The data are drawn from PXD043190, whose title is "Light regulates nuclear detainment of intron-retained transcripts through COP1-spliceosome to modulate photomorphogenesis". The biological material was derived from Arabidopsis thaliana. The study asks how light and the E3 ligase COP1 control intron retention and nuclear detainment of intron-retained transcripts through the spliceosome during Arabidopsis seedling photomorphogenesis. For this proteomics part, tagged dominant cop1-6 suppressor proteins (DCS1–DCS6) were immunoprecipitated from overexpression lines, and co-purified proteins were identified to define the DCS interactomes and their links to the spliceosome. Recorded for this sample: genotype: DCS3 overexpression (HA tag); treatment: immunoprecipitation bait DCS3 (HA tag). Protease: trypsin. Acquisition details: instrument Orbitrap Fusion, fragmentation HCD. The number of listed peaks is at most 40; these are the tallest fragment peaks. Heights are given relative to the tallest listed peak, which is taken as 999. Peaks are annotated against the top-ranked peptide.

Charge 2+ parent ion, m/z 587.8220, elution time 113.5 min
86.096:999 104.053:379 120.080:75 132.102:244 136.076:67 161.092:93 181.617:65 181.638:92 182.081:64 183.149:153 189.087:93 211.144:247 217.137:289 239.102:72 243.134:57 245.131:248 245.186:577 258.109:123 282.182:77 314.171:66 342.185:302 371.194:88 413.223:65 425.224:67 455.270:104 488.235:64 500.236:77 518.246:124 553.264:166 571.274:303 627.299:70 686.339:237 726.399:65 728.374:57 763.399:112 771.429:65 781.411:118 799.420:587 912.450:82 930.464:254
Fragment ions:
86.096	immonium L/I
104.053	immonium M
132.102	y1
161.092	a2
183.149	PI-28 internal
189.087	b2
211.144	PI internal
217.137	IM-28 internal
243.134	LE internal
245.131	IM internal
245.186	y2
258.109	b3-18
282.182	API internal
314.171	LEA internal
342.185	PIM internal
371.194	b4-18
413.223	APIM internal
455.270	PIML internal
500.236	b5-18
518.246	b5
571.274	b6-18
686.339	b7
771.429	a8
781.411	b8-18
799.420	b8
912.450	b9-18
930.464	b9
Candidate peptides: {"TSSLEAPIMLL": "confident, 99%"}
Mods: none
Chemical formula: C52H91N11O17S
Theoretical neutral mass: 1173.6315 Da
Precursor neutral mass: 1173.629 Da
Peptide ends: one end was not made by the enzyme